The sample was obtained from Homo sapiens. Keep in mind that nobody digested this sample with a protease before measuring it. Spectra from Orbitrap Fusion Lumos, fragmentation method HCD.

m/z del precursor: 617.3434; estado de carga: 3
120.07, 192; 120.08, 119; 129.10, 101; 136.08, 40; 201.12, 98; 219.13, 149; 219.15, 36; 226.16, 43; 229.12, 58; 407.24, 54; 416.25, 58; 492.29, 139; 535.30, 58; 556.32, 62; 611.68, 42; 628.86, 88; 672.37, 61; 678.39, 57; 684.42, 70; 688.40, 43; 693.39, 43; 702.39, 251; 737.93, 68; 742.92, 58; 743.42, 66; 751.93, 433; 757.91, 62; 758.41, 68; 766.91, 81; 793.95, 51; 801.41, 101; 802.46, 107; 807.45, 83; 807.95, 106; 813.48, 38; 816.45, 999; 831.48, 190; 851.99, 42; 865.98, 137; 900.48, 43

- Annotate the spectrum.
  m/z 120.07: y1
m/z 120.08: F immonium
m/z 201.12: y2-H2O
m/z 219.13: y2
m/z 226.16: internal PK
m/z 229.12: internal VE
m/z 407.24: b7-H2O++
m/z 416.25: b7++
m/z 556.32: b5
m/z 628.86: b11++
m/z 672.37: internal PKAEFV
m/z 684.42: b6
m/z 693.39: b12-H2O++
m/z 702.39: b12++
m/z 742.92: b13-H2O++
m/z 743.42: b13-NH3++
m/z 751.93: b13++
m/z 807.45: b14-H2O++
m/z 807.95: b14-H2O++ iso1
m/z 813.48: b7-H2O
m/z 816.45: b14++
m/z 831.48: b7
m/z 865.98: b15++

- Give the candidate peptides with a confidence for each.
  #1 ARLSQKFPKAEFVEVT: 99%

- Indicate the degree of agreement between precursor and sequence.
  theoretical_mz=617.3439; error=-0.8 ppm.